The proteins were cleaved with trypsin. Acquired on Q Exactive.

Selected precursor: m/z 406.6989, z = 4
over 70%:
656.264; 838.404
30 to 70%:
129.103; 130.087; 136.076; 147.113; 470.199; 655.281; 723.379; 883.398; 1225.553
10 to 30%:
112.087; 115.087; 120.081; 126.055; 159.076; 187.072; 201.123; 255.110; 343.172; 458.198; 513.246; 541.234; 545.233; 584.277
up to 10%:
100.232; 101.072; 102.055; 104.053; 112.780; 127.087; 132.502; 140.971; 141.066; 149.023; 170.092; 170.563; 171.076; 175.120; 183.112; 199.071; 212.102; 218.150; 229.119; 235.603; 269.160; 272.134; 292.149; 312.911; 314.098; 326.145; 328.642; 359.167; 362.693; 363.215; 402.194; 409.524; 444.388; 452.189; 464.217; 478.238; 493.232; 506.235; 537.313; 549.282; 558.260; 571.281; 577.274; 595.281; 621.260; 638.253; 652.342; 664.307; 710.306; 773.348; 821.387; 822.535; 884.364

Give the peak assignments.
147.113: y_1
218.150: y_2
537.313: y_4
269.160: y_4 2+
652.342: y_5
723.379: y_6
838.404: y_7
558.260: b_5
493.232: b_13 3+
129.103: y_1-H2O
130.087: y_1-NH3
201.123: y_2-NH3
821.387: y_7-NH3
199.071: b_2-NH3
314.098: b_3-NH3
470.199: b_4-NH3
235.603: b_4-NH3 2+
541.234: b_5-NH3
655.281: b_6-H2O
656.264: b_6-NH3
883.398: b_8-H2O
884.364: b_8-NH3
1225.553: b_11-H2O
101.072: a_1
402.194: p-H2O 4+
159.076: internal-AD-CO
187.072: internal-AD
229.119: internal-DI
272.134: internal-DR
343.172: internal-DRA
359.167: internal-SDR
458.198: internal-DRAD
506.235: internal-ADRY
112.087: imm R-NH3
136.076: imm Y

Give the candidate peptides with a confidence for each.
QSDRADIDADRYAK (0.99)

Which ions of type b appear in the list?
b5 and b13.